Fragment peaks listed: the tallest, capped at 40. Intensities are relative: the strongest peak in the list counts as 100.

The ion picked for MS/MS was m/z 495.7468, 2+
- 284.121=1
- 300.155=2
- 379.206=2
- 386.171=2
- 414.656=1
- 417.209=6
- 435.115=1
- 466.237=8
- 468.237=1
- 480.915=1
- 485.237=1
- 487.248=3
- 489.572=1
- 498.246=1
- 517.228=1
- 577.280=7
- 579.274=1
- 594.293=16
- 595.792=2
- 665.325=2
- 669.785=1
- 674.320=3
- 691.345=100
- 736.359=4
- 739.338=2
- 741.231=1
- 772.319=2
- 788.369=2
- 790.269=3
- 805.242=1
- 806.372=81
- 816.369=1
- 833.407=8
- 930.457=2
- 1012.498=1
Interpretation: ALDPQSGFR (high)
PTMs: none
Elemental formula: C43H67N13O14
Monoisotopic mass: 989.4930 Da
Precursor mass error: -14.1 ppm
Share of listed intensity explained: 78%
Backbone bonds with an ion: 5 of 8
Protein's organism: Periconia digitata
Ions assigned: 691.345 = y6 | 806.372 = y7 | 594.293 = y5 | 466.237 = y4 | 674.320 = y6-NH3 | 788.369 = y7-H2O | 379.206 = y3 | 300.155 = b3

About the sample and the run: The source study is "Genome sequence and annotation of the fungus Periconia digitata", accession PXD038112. Biological source: Periconia digitata. Experimental condition: strain: Y3 (CNCM I-4278); material: mycelium. Digestion: trypsin. What were the spectra measured on? timsTOF Pro.